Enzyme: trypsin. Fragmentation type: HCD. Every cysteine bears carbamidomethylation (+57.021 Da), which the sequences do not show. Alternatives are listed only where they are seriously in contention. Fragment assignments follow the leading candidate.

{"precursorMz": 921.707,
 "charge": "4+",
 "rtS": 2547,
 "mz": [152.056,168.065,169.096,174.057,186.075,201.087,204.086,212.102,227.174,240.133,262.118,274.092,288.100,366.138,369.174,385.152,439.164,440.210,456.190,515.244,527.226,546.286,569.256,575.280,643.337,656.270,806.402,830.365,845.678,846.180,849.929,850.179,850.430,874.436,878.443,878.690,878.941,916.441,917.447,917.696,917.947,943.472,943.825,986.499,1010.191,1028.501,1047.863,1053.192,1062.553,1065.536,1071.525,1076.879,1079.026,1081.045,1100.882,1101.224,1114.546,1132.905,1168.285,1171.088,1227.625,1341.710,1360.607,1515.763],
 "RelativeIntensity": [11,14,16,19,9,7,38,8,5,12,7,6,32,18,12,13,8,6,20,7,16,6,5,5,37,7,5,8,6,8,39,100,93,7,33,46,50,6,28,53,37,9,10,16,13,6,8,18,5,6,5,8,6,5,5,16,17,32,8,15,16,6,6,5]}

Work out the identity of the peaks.
546.286 y5 | 643.337 y6 | 806.402 y7 | 1062.553 y9 | 1028.501 y17^2 | 1079.026 y18^2 | 1114.546 y19^2 | 1171.088 y20^2 | 1227.625 y21^2 | 986.499 y25^3 | 1010.191 y26^3 | 1053.192 y27^3 | 1076.879 y28^3 | 1132.905 y30^3 | 849.929 y30^4 | 878.443 y31^4 | 174.057 b1 | 288.100 b2 | 385.152 b3 | 456.190 b4 | 527.226 b5 | 656.270 b6 | 917.447 b24^3 | 916.441 y8-H2O | 439.164 b4-NH3 | 240.133 internal PAA | 369.174 internal PAAE | 440.210 internal PAAEA | 569.256 internal PAAEAE | 850.179 y30^4 13C | 850.430 y30^4 13C2 | 878.690 y31^4 13C | 878.941 y31^4 13C2

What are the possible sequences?
1. [+42.0106]-MNPAAEAEFNILLATDSYKVTHYKQYPPNTSK - 99%